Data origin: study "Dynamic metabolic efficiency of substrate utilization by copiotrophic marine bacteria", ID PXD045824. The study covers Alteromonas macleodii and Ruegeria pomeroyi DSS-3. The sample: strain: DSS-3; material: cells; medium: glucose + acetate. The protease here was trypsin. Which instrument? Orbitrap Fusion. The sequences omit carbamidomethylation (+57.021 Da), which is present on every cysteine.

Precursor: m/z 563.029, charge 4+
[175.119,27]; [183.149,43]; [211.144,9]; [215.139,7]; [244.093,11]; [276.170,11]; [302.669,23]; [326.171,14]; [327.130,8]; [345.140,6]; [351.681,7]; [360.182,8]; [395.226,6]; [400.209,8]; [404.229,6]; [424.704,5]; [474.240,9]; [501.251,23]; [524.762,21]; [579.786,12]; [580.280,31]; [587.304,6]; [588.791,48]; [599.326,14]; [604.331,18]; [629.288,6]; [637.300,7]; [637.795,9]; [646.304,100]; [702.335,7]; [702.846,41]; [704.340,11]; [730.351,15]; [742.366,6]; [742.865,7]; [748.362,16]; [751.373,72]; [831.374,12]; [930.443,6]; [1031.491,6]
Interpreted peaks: 175.119 [y1 +R], 604.331 [y4 +SWR], 302.669 [y4 2+], 360.182 [y5 2+ +D], 424.704 [y6 2+ +E], 474.240 [y7 2+ +V], 524.762 [y8 2+ +T], 588.791 [y9 2+ +Q], 646.304 [y10 2+ +D], 702.846 [y11 2+ +I], 751.373 [y12 2+ +P], 501.251 [y12 3+], 276.170 [b2 +FK], 404.229 [b3 +Q], 748.362 [b7], 587.304 [y4-NH3], 702.335 [y5-NH3], 831.374 [y6-NH3], 930.443 [y7-NH3], 1031.491 [y8-NH3], 579.786 [y9-H2O 2+], 580.280 [y9-NH3 2+], 637.300 [y10-H2O 2+], 637.795 [y10-NH3 2+], 742.366 [y12-H2O 2+], 742.865 [y12-NH3 2+], 730.351 [b7-H2O], 183.149 [internal PI-CO], 211.144 [internal PI], 244.093 [internal DQ], 326.171 [internal PID], 327.130 [internal DQT-H2O], 345.140 [internal DQT]
Suggested sequence: FKQADGTPIDQTVEDSWRR, very strong
Modified residues: none
Molecular formula: C97H149N29O33
Theoretical neutral mass: 2248.0873 Da
Matched intensity: 92%
Cleavages seen: 12 of 18
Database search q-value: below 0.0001
Protein: Vitamin B12-dependent ribonucleotide reductase (SPO3194, Q5LNK9)
Taxon: Ruegeria pomeroyi
Stretches of unproven order: F1-K2, A4-T7, S16-R18